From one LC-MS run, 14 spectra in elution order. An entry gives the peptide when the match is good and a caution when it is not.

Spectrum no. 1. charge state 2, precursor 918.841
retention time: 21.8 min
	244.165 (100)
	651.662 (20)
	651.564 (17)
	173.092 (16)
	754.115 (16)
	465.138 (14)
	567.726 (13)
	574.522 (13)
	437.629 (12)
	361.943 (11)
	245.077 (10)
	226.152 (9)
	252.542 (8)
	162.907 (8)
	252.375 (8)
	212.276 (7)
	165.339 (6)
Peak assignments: 173.092 -> b2, 244.165 -> y2, 245.077 -> ED internal
Top hit: TAEDDDEDEEDDVDPK
ID confidence: possible, 60%
Other candidates: none

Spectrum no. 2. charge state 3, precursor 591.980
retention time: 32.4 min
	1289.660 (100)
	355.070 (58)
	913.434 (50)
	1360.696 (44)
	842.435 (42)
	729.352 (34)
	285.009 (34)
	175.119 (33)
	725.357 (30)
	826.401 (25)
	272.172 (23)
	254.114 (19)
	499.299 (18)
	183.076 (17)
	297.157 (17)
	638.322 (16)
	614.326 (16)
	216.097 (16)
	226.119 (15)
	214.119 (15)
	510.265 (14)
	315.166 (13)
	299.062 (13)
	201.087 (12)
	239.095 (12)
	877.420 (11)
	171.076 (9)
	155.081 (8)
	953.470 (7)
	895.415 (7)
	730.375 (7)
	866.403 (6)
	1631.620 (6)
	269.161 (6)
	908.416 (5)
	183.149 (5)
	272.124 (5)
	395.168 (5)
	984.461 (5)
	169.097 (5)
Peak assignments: 175.119 -> y1, 214.119 -> b2, 226.119 -> APG internal, 297.157 -> b3-H2O, 315.166 -> b3, 908.416 -> y8-NH3, 1289.660 -> y12, 1360.696 -> y13
Top hit: VNTVAPGPISGTEGYRR
ID confidence: probable, 90%
Other candidates: none
Explained intensity: 31%
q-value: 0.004

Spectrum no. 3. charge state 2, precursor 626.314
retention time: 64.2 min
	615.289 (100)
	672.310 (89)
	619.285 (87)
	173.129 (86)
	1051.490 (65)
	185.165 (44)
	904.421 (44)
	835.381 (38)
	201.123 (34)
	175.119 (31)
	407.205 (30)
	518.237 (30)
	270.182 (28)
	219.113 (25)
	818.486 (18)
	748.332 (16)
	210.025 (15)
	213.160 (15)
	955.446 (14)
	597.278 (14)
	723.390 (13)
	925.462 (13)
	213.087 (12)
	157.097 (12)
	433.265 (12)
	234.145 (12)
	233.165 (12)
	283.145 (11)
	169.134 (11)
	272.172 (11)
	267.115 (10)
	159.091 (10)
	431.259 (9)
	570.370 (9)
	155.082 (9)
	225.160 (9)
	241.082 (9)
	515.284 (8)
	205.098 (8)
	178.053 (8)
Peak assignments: 157.097 -> b2, 270.182 -> b3, 518.237 -> y5, 615.289 -> y6, 672.310 -> y7, 835.381 -> y8
Top hit: GVLFYGPPGC(cam)GK
ID confidence: probable, 95%
Other candidates: none
Explained intensity: 29%
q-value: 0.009

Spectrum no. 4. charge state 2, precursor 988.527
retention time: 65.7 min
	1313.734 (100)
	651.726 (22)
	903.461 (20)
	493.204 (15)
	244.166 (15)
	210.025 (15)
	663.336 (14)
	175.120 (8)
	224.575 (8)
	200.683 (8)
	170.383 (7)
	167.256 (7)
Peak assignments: no ion series assigned
Top hit: no peptide assigned

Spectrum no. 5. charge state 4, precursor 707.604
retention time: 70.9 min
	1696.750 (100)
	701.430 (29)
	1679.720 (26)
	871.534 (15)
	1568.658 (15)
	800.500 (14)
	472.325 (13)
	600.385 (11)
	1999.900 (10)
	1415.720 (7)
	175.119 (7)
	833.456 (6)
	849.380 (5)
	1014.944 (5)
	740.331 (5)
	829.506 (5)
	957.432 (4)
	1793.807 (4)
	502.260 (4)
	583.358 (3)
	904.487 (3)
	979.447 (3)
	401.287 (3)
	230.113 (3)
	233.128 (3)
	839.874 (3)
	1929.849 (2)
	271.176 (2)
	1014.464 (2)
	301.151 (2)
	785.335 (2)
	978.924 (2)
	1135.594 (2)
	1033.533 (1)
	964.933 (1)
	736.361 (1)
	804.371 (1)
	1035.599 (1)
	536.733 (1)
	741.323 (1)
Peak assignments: 175.119 -> y1, 230.113 -> TQ internal, 271.176 -> y2-NH3, 301.151 -> TQA internal, 401.287 -> y3, 472.325 -> y4, 583.358 -> y5-NH3, 600.385 -> y5, 701.430 -> y6, 740.331 -> b6, 800.500 -> y7, 839.874 -> b14-H2O^2, 871.534 -> y8, 1014.464 -> b17^2, 1679.720 -> b14-NH3, 1696.750 -> b14, 1793.807 -> b15
Top hit: KGYFEDRRPSANC(cam)DPYAVTQALIR
ID confidence: probable, 90%
Other candidates: none
Explained intensity: 74%
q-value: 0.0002

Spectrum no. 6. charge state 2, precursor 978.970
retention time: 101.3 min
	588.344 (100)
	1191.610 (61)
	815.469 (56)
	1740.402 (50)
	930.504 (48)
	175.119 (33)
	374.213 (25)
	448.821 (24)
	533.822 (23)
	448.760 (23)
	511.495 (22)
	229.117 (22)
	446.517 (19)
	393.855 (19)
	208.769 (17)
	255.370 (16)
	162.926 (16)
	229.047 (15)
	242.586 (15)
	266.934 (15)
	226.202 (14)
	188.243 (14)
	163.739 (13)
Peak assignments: 175.119 -> y1, 229.117 -> ID internal, 374.213 -> y3, 588.344 -> y5, 815.469 -> y7, 930.504 -> y8, 1191.610 -> y10
Top hit: TSIDAYDNFDNITLAQR
ID confidence: probable, 90%
Other candidates: none
Explained intensity: 52%
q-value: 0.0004

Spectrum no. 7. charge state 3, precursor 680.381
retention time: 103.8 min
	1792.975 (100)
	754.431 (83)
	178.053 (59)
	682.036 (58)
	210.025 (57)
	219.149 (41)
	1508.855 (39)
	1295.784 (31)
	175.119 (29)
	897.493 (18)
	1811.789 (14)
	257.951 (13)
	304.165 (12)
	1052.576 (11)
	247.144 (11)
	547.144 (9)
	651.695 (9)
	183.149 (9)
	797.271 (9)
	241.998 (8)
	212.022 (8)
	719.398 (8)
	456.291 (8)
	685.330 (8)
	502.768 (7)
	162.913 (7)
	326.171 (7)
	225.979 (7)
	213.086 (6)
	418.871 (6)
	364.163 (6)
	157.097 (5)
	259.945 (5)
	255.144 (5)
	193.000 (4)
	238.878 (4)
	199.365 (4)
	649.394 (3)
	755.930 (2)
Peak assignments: 157.097 -> GV internal, 175.119 -> y1, 213.086 -> PD internal, 219.149 -> a2, 247.144 -> b2, 304.165 -> b3, 326.171 -> VEP internal, 456.291 -> y4, 754.431 -> y14^2, 897.493 -> b17^2, 1052.576 -> y10-NH3, 1295.784 -> y12, 1792.975 -> y17
Top hit: VFGVEPDLIREGGTIPIAR
ID confidence: probable, 90%
Other candidates: none
Explained intensity: 50%
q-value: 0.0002

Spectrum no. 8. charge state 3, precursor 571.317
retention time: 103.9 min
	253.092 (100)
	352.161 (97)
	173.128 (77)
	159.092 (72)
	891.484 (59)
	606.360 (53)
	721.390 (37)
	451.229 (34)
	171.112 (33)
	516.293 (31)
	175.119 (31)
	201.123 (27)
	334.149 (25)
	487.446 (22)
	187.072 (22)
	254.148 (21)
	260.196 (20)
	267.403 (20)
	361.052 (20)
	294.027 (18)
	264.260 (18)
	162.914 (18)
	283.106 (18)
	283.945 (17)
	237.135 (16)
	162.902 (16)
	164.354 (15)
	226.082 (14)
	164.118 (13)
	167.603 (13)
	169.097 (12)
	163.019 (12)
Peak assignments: 171.112 -> b2, 254.148 -> b3-H2O, 260.196 -> y2, 352.161 -> VDH internal, 451.229 -> VVDH internal, 606.360 -> y6, 721.390 -> y7, 891.484 -> y9
Top hit: VATVVDHVVADAGAFIK
ID confidence: probable, 90%
Other candidates: none
Explained intensity: 35%
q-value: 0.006

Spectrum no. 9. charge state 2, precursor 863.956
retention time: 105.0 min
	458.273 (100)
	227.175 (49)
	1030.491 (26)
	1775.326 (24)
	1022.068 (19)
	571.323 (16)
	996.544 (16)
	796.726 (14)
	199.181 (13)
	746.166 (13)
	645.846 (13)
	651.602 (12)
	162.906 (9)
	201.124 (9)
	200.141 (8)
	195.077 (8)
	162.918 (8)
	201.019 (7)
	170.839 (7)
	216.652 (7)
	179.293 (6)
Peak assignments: 199.181 -> a2, 227.175 -> b2, 458.273 -> y4, 1030.491 -> y10
Top hit: ILLLDEPTAGMDPVSR
ID confidence: possible, 60%
Other candidates: none

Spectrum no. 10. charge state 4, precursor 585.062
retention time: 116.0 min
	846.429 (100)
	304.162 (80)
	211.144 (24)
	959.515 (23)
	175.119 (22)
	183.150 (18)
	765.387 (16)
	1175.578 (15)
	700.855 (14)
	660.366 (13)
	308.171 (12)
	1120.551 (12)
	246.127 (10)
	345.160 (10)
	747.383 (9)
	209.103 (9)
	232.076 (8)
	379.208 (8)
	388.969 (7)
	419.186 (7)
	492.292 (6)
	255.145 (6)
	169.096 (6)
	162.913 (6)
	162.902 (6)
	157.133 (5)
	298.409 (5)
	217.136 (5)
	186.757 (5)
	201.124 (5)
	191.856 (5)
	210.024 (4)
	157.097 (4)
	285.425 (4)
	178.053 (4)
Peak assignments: 157.097 -> GV internal, 175.119 -> y1, 209.103 -> AH internal, 232.076 -> AC(cam) internal, 304.162 -> y2, 308.171 -> b3, 345.160 -> IAC(cam) internal, 379.208 -> b4, 419.186 -> y3, 492.292 -> b5, 660.366 -> y5, 747.383 -> b8-H2O, 765.387 -> b8, 846.429 -> y7, 959.515 -> y8
Top hit: VAHALESGLGVIAC(cam)IGEKLDER
ID confidence: probable, 90%
Other candidates: none
Explained intensity: 66%
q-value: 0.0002

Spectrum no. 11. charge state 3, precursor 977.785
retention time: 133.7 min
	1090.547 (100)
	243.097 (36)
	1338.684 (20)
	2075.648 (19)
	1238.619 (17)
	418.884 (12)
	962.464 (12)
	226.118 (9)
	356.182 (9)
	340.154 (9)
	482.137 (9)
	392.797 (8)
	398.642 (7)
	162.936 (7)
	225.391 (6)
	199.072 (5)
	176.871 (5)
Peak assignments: 243.097 -> b2, 356.182 -> b3, 1090.547 -> y9, 1338.684 -> y11
Top hit: (ac)-AELDTDFTSGDAGASLTFPMQC(cam)SALRK
ID confidence: possible, 60%
Other candidates: none

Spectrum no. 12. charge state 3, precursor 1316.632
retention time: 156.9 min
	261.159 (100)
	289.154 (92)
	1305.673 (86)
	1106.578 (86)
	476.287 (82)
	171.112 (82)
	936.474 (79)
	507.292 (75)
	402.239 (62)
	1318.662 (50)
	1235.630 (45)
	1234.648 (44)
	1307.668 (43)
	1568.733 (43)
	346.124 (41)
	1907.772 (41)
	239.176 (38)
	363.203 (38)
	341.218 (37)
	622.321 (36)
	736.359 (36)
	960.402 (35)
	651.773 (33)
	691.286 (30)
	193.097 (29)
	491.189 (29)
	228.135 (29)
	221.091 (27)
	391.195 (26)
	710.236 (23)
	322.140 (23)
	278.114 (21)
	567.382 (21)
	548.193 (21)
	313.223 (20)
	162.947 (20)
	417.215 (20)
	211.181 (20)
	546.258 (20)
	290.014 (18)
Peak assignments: 171.112 -> b2, 313.223 -> a4, 322.140 -> GYT internal, 341.218 -> b4, 346.124 -> TED internal, 491.189 -> NDNF internal, 507.292 -> y4, 622.321 -> y5, 736.359 -> y6, 936.474 -> y8, 1106.578 -> y10, 1234.648 -> y12, 1305.673 -> y13
Top hit: GILGYTEDSVVSSDFIGDTHSSIFDAGAGISLNDNFVK
ID confidence: possible, 60%
Other candidates: none

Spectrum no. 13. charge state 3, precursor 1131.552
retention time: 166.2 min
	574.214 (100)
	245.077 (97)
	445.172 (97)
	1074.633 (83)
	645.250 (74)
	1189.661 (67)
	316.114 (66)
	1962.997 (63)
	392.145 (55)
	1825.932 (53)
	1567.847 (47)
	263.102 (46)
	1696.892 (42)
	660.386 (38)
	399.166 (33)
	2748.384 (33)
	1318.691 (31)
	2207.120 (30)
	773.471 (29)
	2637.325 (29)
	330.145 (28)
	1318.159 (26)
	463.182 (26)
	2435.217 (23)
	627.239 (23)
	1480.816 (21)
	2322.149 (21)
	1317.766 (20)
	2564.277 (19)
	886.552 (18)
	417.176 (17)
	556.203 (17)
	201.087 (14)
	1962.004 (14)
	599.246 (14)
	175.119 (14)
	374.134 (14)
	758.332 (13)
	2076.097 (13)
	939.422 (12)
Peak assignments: 175.119 -> y1, 201.087 -> EA internal, 245.077 -> DE internal, 263.102 -> FD internal, 316.114 -> DEA internal, 330.145 -> b3, 374.134 -> FDE-H2O internal, 392.145 -> FDE internal, 417.176 -> a4, 445.172 -> b4, 463.182 -> AFDE internal, 556.203 -> b5-H2O, 574.214 -> b5, 627.239 -> b6-H2O, 645.250 -> b6, 660.386 -> y5, 758.332 -> b7, 773.471 -> y6, 886.552 -> y7, 1074.633 -> y9, 1189.661 -> y10, 1317.766 -> y11, 1318.159 -> y22^2, 1480.816 -> y12, 1567.847 -> y13, 1696.892 -> y14, 1825.932 -> y15, 1962.997 -> y16, 2076.097 -> y17, 2207.120 -> y18, 2322.149 -> y19, 2435.217 -> y20, 2564.277 -> y21, 2748.384 -> y23
Top hit: (pyro)-QAFDEAIAELDMLHEESYKDSTLIMQLLR
ID confidence: confident, 99%
Other candidates: none
Explained intensity: 91%
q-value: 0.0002

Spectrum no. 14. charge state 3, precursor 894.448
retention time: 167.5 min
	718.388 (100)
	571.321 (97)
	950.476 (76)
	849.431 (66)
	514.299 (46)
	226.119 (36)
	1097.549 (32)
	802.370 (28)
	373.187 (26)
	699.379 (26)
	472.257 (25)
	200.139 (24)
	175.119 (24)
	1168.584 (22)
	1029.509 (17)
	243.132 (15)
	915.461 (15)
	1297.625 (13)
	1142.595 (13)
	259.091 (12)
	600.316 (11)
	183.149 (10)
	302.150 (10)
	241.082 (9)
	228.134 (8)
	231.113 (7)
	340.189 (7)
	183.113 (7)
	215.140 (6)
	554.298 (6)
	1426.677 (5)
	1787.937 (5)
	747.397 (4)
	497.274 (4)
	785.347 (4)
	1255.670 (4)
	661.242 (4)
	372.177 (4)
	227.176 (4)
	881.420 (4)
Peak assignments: 175.119 -> y1, 200.139 -> a2, 215.140 -> EL-CO internal, 226.119 -> PQ internal, 227.176 -> LL internal, 228.134 -> b2, 241.082 -> EE-H2O internal, 243.132 -> EL internal, 259.091 -> EE internal, 302.150 -> FGP internal, 340.189 -> PIE internal, 372.177 -> LEE internal, 373.187 -> PQF internal, 472.257 -> PQFV internal, 497.274 -> y4-NH3, 514.299 -> y4, 554.298 -> y5-NH3, 571.321 -> y5, 600.316 -> b5, 699.379 -> b6, 718.388 -> y6, 849.431 -> y7, 950.476 -> y8, 1029.509 -> b9, 1097.549 -> y9, 1142.595 -> b10, 1168.584 -> y10, 1255.670 -> b11, 1297.625 -> y11, 1426.677 -> y12
Top hit: NLPQFVSNELLEEAFTMFGPIER
ID confidence: confident, 98%
Other candidates: none
Explained intensity: 89%
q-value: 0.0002

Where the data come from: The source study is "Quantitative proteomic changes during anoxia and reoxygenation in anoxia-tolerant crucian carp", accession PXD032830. Tissue lysis, acetone precipitation, reduction and alkylation, trypsin digestion, ZipTip C18 cleanup; nano-LC on a 50 cm PepMap C18 column with a Q Exactive, data-dependent top-10 HCD, label-free quantification. Conditions of this sample: organism: Carassius carassius. Protease: trypsin. Analysis was carried out on Q Exactive.